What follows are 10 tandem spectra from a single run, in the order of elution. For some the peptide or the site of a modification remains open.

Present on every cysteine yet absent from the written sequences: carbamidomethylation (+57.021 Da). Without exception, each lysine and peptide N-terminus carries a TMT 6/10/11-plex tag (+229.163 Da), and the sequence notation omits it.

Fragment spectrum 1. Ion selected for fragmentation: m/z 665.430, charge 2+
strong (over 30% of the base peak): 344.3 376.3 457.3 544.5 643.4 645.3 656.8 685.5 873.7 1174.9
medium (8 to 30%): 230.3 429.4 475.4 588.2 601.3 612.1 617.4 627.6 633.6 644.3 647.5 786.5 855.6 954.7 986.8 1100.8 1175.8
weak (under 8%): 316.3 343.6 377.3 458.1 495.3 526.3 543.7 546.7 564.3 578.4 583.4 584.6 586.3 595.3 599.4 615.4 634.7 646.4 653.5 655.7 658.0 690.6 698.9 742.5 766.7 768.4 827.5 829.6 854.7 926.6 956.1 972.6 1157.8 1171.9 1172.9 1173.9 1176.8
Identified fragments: 376.3 [y1 +K], 475.4 [y2 +V], 685.5 [y4 +PI], 786.5 [y5 +T], 873.7 [y6 +S], 986.8 [y7 +I], 344.3 [b1 +N], 457.3 [b2 +I], 544.5 [b3 +S], 645.3 [b4 +T], 742.5 [b5 +P], 855.6 [b6 +I], 954.7 [b7 +V], 526.3 [b3-H2O], 627.6 [b4-H2O], 316.3 [a1], 429.4 [a2], 656.8 [precursor-H2O 2+], 377.3 [y1 isotope], 458.1 [b2 isotope], 646.4 [b4 isotope]
Sequences that fit:
1. NISTPIVK: 0.99

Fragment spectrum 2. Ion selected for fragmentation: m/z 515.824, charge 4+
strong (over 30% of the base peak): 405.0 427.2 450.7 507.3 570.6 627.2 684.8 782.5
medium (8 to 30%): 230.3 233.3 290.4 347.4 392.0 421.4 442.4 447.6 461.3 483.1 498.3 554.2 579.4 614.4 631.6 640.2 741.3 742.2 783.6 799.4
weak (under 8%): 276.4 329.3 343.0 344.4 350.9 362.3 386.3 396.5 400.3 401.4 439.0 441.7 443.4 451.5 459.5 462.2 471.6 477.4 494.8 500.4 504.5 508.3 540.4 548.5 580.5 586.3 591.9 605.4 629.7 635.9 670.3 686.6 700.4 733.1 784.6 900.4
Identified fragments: 401.4 [y3 +LLR], 500.4 [y4 +V], 614.4 [y5 +N], 782.5 [y7 +PA], 392.0 [y7 2+], 570.6 [y8 2+ +K], 627.2 [y9 2+ +I], 684.8 [y10 2+ +D], 741.3 [y11 2+ +N], 329.3 [b1 +V], 442.4 [b2 +L], 579.4 [b3 +H], 290.4 [b3 2+], 347.4 [b4 2+ +N], 405.0 [b5 2+ +D], 461.3 [b6 2+ +I], 640.2 [b7 2+ +K], 427.2 [b7 3+], 554.2 [b11 3+], 443.4 [b2 isotope], 580.5 [b3 isotope], 783.6 [y7 isotope]
Sequences that fit:
1. VLHNDIKPANVLLR: 0.70
2. VLHNDLKPANVLLR: 0.30
I/L variants: identical fragment masses.

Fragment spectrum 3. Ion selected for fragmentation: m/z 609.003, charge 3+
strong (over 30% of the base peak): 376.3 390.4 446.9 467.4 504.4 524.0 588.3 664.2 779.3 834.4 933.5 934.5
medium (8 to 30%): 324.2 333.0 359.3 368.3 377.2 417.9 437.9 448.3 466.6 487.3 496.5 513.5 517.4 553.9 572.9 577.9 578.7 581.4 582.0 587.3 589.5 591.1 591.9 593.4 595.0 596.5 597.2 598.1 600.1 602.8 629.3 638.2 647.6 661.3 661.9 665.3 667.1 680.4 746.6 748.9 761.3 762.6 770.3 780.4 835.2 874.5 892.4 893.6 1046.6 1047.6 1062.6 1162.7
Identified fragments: 376.3 [y1 +K], 504.4 [y2 +Q], 664.2 [y3 +C], 779.3 [y4 +D], 390.4 [y4 2+], 892.4 [y5 +L], 446.9 [y5 2+], 496.5 [y6 2+ +V], 834.4 [b6], 417.9 [b6 2+], 933.5 [b7 +V], 467.4 [b7 2+], 1046.6 [b8 +L], 524.0 [b8 2+], 581.4 [b9 2+ +D], 661.3 [b10 2+ +C], 359.3 [y1-NH3], 761.3 [y4-H2O], 487.3 [y2-NH3 or y6-H2O 2+], 638.2 [b4 or y9 2+], 377.2 [y1 isotope], 665.3 [y3 isotope], 780.4 [y4 isotope], 934.5 [b7 isotope], 1047.6 [b8 isotope]
Sequences that fit:
1. AYSSPVVLDCQK: 0.99

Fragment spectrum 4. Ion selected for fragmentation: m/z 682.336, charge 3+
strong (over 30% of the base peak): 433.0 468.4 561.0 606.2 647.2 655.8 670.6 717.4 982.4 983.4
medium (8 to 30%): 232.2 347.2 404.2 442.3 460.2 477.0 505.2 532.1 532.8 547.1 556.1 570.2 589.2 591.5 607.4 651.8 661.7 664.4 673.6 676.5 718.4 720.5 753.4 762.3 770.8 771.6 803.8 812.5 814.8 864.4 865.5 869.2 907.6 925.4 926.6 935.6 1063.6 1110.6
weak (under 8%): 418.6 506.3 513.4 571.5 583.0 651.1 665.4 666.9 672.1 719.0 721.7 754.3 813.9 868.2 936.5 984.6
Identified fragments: 232.2 [y2 +GR], 347.2 [y3 +D], 404.2 [y4 +G], 505.2 [y5 +T], 606.2 [y6 +T], 753.4 [y7 +F], 925.4 [y9 +GD], 982.4 [y10 +G], 556.1 [y11 2+ +Q], 591.5 [y12 2+ +A], 442.3 [b2 +VI], 513.4 [b3 +A], 570.2 [b4 +G], 717.4 [b5 +F], 864.4 [b6 +M[+15.9949]], 433.0 [b6 2+], 935.6 [b7 +A], 468.4 [b7 2+], 1063.6 [b8 +Q], 561.0 [b9 2+ +G], 647.2 [b11 2+ +GD], 720.5 [b12 2+ +F], 770.8 [b13 2+ +T], 907.6 [b16 2+ +TGD], 655.8 [y13-H2O 2+], 812.5 [b14-H2O 2+], 589.2 [b10 2+ or y6-NH3], 676.5 [precursor-H2O 3+], 506.3 [y5 isotope], 607.4 [y6 isotope], 718.4 [b5 isotope], 754.3 [y7 isotope], 865.5 [b6 isotope], 936.5 [b7 isotope]
Sequences that fit:
1. VIAGFM[+15.9949]AQGGDFTTGDGR: 0.99

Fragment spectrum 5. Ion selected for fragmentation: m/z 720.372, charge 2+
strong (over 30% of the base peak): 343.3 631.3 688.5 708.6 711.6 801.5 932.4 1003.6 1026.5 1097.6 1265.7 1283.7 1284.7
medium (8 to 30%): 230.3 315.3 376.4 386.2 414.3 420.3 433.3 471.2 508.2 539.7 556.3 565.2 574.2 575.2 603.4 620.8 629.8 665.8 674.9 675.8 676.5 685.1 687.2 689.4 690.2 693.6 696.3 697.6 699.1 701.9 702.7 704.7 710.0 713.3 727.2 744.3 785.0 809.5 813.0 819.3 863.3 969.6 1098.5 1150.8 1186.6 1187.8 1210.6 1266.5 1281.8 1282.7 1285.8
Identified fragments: 508.2 [y4], 696.3 [y6 +GM], 809.5 [y7 +L], 969.6 [y8 +C], 1026.5 [y9 +G], 1097.6 [y10 +A], 343.3 [b1 +L], 414.3 [b2 +A], 471.2 [b3 +G], 631.3 [b4 +C], 801.5 [b6 +LG], 932.4 [b7 +M], 1003.6 [b8 +A], 1150.8 [b9 +F], 1265.7 [b10 +D], 315.3 [a1], 603.4 [a4], 711.6 [precursor-H2O 2+], 1098.5 [y10 isotope]
Sequences that fit:
1. LAGCLGMAFDR: 0.99

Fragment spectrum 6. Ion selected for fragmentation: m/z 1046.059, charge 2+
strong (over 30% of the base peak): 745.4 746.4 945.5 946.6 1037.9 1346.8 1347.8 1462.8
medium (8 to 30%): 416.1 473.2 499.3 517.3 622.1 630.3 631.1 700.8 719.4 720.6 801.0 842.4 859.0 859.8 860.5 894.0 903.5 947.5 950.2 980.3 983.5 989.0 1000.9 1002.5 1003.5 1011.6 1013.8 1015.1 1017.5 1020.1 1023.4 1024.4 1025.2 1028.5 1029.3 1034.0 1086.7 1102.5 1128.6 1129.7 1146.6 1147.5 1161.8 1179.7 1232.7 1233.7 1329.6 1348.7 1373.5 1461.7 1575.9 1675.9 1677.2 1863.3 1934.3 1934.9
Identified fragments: 719.4 [y6], 945.5 [y8 +PE], 473.2 [y8 2+], 1232.7 [y10 +WT], 1346.8 [y11 +N], 1461.7 [y12 +D], 1675.9 [y14 +TL], 416.1 [b2 +SV], 517.3 [b3 +T], 630.3 [b4 +L], 745.4 [b5 +D], 1146.6 [b8 +NWT], 1329.6 [y11-NH3], 499.3 [b3-H2O], 842.4 [b6-NH3], 1028.5 [b7-NH3], 1128.6 [b8-H2O], 1017.5 [a7], 1037.9 [precursor-NH3 2+], 720.6 [y6 isotope], 746.4 [b5 isotope], 946.6 [y8 isotope], 1029.3 [b7-NH3 isotope], 1147.5 [b8 isotope], 1233.7 [y10 isotope]
Sequences that fit:
1. SVTLDNWTPEQVAVFR: 0.90

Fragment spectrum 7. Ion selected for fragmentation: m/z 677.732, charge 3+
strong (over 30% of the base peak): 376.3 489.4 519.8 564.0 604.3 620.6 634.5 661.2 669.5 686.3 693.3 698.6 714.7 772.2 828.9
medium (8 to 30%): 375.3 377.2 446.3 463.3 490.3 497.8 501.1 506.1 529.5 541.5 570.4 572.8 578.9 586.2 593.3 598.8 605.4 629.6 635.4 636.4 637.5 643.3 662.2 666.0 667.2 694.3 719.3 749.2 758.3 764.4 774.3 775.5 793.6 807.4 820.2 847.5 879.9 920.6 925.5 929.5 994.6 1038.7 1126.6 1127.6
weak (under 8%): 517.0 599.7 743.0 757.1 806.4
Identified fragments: 375.3 [y3 +TVR], 446.3 [y4 +A], 604.3 [y6 +GT], 661.2 [y7 +G], 774.3 [y8 +L], 669.5 [b5], 929.5 [b7 +PY], 529.5 [b9 2+ +AG], 572.8 [b10 2+ +S], 629.6 [b11 2+ +L], 686.3 [b12 2+ +L], 714.7 [b13 2+ +G], 743.0 [b14 2+ +G], 793.6 [b15 2+ +T], 828.9 [b16 2+ +A], 586.2 [y6-H2O], 643.3 [y7-H2O], 564.0 [b10-H2O 2+], 620.6 [b11-H2O 2+], 605.4 [y6 isotope], 662.2 [y7 isotope], 775.5 [y8 isotope]
Sequences that fit:
1. ALALAPYAGSLLGGTATVR: 0.90

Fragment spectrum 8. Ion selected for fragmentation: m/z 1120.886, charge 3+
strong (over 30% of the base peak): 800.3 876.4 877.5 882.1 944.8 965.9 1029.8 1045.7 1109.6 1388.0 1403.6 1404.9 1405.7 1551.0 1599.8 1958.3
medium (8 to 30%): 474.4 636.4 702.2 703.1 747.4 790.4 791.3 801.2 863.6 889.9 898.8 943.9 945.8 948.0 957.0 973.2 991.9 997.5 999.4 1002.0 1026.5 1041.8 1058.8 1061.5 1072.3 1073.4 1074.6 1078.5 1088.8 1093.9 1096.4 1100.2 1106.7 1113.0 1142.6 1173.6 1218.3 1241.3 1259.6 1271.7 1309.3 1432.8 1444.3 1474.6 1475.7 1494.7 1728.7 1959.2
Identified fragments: 790.4 [y7], 1403.6 [y13], 1474.6 [y14 +A], 882.1 [y16 2+ +QC], 1045.7 [y19 2+ +DLV], 747.4 [b4], 876.4 [b5 +E], 1271.7 [b9], 636.4 [b9 2+], 943.9 [b14 2+], 1026.5 [b7-H2O], 474.4 [y4 or b2], 1444.3 [y26 2+ or b24 2+], 877.5 [b5 isotope], 1475.7 [y14 isotope]
Sequences that fit:
1. MICIEPAQVDLVQCAPGGSWEGQMVLSR: 0.90

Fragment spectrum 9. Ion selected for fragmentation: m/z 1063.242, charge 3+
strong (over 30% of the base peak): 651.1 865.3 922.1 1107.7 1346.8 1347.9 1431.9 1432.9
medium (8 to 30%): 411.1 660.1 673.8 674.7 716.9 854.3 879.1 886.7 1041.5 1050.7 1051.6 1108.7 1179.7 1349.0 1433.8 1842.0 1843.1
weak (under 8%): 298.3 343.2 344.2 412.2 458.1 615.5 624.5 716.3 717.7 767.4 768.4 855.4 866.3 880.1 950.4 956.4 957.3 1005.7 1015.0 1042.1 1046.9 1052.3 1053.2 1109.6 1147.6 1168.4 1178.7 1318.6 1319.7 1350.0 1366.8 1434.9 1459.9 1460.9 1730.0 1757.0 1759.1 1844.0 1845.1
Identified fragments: 767.4 [y7], 1050.7 [y10 +PVS], 1107.7 [y11 +G], 1178.7 [y12 +A], 1346.8 [y14 +PA], 673.8 [y14 2+], 1459.9 [y15 +L], 1757.0 [y18 +PEA], 879.1 [y18 2+], 886.7 [b6], 1318.6 [b10], 660.1 [b10 2+], 1431.9 [b11 +L], 865.3 [b14 2+ +PEA], 1842.0 [b15 +L], 1005.7 [b17 2+ +PA], 1041.5 [b18 2+ +A], 1051.6 [y10 isotope], 1108.7 [y11 isotope], 1460.9 [y15 isotope]
Sequences that fit:
1. LDVEEAPYTALPEALPAAGPVSPLVDAPR: 0.90

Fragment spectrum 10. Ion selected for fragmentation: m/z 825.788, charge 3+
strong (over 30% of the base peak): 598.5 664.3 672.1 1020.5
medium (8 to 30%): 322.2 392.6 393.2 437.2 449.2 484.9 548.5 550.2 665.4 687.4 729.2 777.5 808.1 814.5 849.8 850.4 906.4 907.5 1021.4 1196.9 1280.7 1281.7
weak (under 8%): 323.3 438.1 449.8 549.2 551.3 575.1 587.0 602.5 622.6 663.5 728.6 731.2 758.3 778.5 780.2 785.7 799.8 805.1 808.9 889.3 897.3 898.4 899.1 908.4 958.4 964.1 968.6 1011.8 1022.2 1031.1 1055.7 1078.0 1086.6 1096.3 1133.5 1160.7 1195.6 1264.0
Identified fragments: 322.2 [y2 +FR], 437.2 [y3 +D], 550.2 [y4 +I], 664.3 [y5 +N], 777.5 [y6 +L], 906.4 [y7 +E], 1020.5 [y8 +N], 1133.5 [y9 +L], 1280.7 [y10 +F], 687.4 [b5], 968.6 [b8 +PLA], 484.9 [b8 2+], 1195.6 [b10 +QV], 598.5 [b10 2+], 672.1 [b11 2+ +F], 728.6 [b12 2+ +L], 850.4 [b14 2+ +NE], 438.1 [y3 isotope], 551.3 [y4 isotope], 665.4 [y5 isotope], 778.5 [y6 isotope], 907.5 [y7 isotope], 1021.4 [y8 isotope]
Sequences that fit:
1. LAASDPLAQVFLNELNIDFR: 0.99

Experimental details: Biological source: Paratrimastix pyriformis. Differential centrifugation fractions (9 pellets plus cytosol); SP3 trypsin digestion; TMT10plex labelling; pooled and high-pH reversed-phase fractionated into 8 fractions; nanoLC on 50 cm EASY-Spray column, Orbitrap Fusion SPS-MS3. Sample conditions: material: cells; tmt channels: differential centrifugation subcellular fractions (LOPIT). Cleaved with trypsin. Spectra were recorded on Orbitrap Fusion using CID fragmentation. Low-resolution MS/MS; allow 0.5 m/z on fragment masses.